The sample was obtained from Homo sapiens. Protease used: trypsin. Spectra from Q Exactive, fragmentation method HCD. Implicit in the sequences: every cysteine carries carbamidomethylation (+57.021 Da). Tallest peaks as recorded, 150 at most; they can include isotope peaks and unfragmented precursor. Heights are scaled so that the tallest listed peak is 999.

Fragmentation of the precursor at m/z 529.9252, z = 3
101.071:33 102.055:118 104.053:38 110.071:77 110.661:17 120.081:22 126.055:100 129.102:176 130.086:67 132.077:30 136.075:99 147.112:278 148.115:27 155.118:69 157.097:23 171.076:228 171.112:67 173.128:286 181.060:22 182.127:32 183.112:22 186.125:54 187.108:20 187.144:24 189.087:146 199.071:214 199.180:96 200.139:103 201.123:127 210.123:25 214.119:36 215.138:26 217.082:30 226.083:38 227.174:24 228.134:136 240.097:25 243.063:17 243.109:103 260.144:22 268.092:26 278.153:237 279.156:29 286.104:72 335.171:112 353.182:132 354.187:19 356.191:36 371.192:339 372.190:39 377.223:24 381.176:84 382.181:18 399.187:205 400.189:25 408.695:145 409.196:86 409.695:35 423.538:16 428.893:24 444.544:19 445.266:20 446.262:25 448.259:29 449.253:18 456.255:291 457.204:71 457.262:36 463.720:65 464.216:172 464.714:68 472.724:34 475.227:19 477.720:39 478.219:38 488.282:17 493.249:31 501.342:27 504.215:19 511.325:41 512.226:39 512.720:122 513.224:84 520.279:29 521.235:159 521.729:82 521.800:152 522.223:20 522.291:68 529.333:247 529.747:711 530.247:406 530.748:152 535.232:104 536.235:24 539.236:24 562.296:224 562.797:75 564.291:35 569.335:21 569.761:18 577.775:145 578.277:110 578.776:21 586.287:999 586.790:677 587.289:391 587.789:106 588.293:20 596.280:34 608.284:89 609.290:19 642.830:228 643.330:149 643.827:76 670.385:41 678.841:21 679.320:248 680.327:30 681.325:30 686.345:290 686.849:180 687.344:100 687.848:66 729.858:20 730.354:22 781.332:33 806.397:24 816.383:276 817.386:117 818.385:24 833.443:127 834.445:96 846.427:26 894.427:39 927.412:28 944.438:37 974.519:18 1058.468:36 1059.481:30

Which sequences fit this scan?
ESSLLNQHACAVMK (confidence 0.99)

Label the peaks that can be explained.
* 586.287 = y10^2
* 586.790 = y10^2 M+1
* 587.289 = y10^2 M+2
* 686.345 = y12^2
* 173.128 = SL-CO internal
* 147.112 = y1
* 816.383 = y7
* 679.320 = y6
* 278.153 = y2
* 642.830 = y11^2
* 199.071 = b2-H2O
* 399.187 = b4-H2O
* 686.849 = y12^2 M+1
* 129.102 = y1-H2O
* 464.216 = y8-NH3^2
* 521.235 = y9-NH3^2
* 643.330 = y11^2 M+1
* 189.087 = a2
* 577.775 = y10-NH3^2
* 408.695 = y7^2
* 228.134 = LN internal
* 201.123 = SL internal
* 102.055 = a1
* 817.386 = y7 M+1
* 578.277 = y10-NH3^2 M+1
* 587.789 = y10^2 M+3
* 200.139 = LN-CO internal
* 243.109 = NQ internal
* 199.180 = LL-CO internal
* 608.284 = y5
* 409.196 = y7^2 M+1
* 110.071 = imm. H
* 643.827 = y11^2 M+2
* 286.104 = b3-H2O
* 464.714 = y8-NH3^2 M+1
* 130.086 = y1-NH3
* 171.112 = AV internal
* 104.053 = imm. M
* 944.438 = y8
* 356.191 = LNQ internal
* 409.695 = y7^2 M+2
* 472.724 = y8^2
* 101.071 = imm. Q
* 493.249 = LNQH internal
* 217.082 = b2
* 680.327 = y6 M+1
* 448.259 = y4
* 279.156 = y2 M+1
* 927.412 = y8-NH3
* 148.115 = y1 M+1
* 400.189 = b4-H2O M+1
* 818.385 = y7 M+2
* 377.223 = y3
* 227.174 = LL internal
* 260.144 = y2-H2O
* 730.354 = y13^2 M+1
* 183.112 = SL-H2O internal
* 578.776 = y10-NH3^2 M+2
* 729.858 = y13^2
* 609.290 = y5 M+1